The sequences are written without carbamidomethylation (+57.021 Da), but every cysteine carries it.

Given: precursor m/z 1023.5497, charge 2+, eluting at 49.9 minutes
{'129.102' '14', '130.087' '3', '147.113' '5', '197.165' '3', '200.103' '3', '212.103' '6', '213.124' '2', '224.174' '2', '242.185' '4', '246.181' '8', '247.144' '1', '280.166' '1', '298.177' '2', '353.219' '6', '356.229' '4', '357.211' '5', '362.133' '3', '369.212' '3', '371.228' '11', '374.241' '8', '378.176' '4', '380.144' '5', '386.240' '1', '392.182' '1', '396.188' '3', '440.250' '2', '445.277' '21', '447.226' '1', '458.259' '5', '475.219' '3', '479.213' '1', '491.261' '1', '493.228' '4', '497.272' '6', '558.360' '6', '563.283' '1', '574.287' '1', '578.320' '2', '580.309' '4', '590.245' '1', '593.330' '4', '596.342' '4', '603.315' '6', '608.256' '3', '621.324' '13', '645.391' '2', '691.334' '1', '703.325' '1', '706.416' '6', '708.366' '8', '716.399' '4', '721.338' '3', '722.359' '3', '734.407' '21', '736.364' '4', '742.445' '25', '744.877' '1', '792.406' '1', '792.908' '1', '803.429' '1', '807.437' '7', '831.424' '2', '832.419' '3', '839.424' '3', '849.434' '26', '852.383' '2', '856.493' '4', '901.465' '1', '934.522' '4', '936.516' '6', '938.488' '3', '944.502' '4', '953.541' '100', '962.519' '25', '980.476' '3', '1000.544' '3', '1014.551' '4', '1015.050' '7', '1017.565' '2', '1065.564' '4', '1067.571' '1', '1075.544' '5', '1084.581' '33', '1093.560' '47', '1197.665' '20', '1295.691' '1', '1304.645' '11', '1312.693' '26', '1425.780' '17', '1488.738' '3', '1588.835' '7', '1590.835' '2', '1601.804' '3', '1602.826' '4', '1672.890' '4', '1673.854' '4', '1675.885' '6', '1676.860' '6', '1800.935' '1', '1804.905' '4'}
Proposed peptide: KLESYLDLMPNPSLAQVK
Est. probability: 99%
Mods: none | Calculated mass: 2045.0867 Da | Precursor mass error: -0.9 ppm | Intensity explained: 86% | Bond coverage: 16 of 17 | From protein: HAUS augmin-like complex subunit 1 (HAUS1, Q96CS2) | Residues: 237-254 | Taxon: Homo sapiens | Neutral mass: 2045.085 Da | Order taken from the database: K1-L2
Peak assignments:
953.541	y9
1093.560	b9
1084.581	y10
1312.693	y12
849.434	b7
742.445	y7
962.519	b8
445.277	y4
734.407	b6
1197.665	y11
1425.780	y13
129.102	y1-H2O
621.324	b5
1304.645	b11
371.228	b3
246.181	y2
374.241	y3
1588.835	y14
1015.050	prec-H2O²⁺+i
212.103	internal PN
1675.885	y15
936.516	y9-NH3
706.416	a6
497.272	internal PSLAQ
353.219	b3-H2O
603.315	b5-H2O
558.360	y5
1075.544	b9-H2O
458.259	b4
147.113	y1
357.211	y3-NH3
380.144	internal ESY
356.229	y3-H2O
856.493	y8
596.342	internal PSLAQV
242.185	b2
1014.551	prec-H2O²⁺
716.399	b6-H2O
736.364	b13-NH3²⁺
580.309	internal PNPSLA
593.330	a5
1804.905	y16
493.228	internal LESY
944.502	b8-H2O
934.522	a8
1065.564	a9
200.103	internal AQ
369.212	internal PSLA
396.188	internal PNPS
362.133	internal ESY-H2O
1488.738	b13
130.087	y1-NH3
831.424	b7-H2O
440.250	b4-H2O
298.177	internal PSL
645.391	y6
224.174	b2-H2O
792.908	b14-NH3²⁺
744.877	b13²⁺
280.166	internal PSL-H2O
392.182	internal YLD
479.213	internal SYLD
792.406	b14-H2O²⁺

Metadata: Taxon: Homo sapiens. Proteolysis was carried out with trypsin. How were the ions fragmented? By HCD.